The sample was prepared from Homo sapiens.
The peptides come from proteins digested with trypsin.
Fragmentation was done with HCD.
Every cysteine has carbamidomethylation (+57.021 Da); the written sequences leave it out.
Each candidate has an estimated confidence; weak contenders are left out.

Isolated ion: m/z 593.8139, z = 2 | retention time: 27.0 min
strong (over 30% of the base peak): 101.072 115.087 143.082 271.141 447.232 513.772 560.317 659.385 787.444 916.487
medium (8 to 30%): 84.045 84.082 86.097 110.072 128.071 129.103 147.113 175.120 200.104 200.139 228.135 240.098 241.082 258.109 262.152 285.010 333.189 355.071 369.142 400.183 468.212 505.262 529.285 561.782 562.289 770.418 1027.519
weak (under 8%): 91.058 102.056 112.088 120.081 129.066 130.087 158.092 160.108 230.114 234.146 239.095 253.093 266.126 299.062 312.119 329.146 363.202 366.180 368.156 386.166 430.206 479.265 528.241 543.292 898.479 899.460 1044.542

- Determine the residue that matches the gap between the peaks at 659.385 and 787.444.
  The match is glutamine (Q): gap 128.059, residue mass 128.059.

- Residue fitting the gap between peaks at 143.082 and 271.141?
  Gap of 128.059 observed, consistent with residue mass 128.059 for glutamine (Q).

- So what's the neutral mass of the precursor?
  1185.613 Da; that is (m/z − 1.00728) times 2.

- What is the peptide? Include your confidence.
  AAQEQVLNASR (99%)

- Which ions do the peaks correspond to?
  84.045 imm(E-H2O), 86.097 imm(L/I), 101.072 imm(Q), 102.056 imm(E), 112.088 imm(R-NH3), 115.087 a2, 143.082 b2, 158.092 y1-NH3, 175.120 y1, 200.104 int AQ, 200.139 int QV-CO, 228.135 int QV, 230.114 int QE-CO, 240.098 int QE-H2O, 258.109 int QE, 262.152 y2, 271.141 b3, 329.146 int AQE, 333.189 y3, 368.156 int QEQ-H2O, 386.166 int QEQ, 400.183 b4, 430.206 y4-NH3, 447.232 y4, 513.772 y9-H2O++, 528.241 b5, 543.292 y5-NH3, 560.317 y5, 659.385 y6, 770.418 y7-NH3, 787.444 y7, 898.479 y8-H2O, 899.460 y8-NH3, 916.487 y8, 1027.519 y9-NH3, 1044.542 y9

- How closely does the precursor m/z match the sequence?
  Error in ppm: +2.6 (calculated m/z 593.8124).

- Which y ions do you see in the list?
  y1, y2, y3, y4, y5, y6, y7, y8 and y9.

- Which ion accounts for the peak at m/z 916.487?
  m/z 916.487 is identified as y8, representing the last 8 residues (EQVLNASR), charge 1+.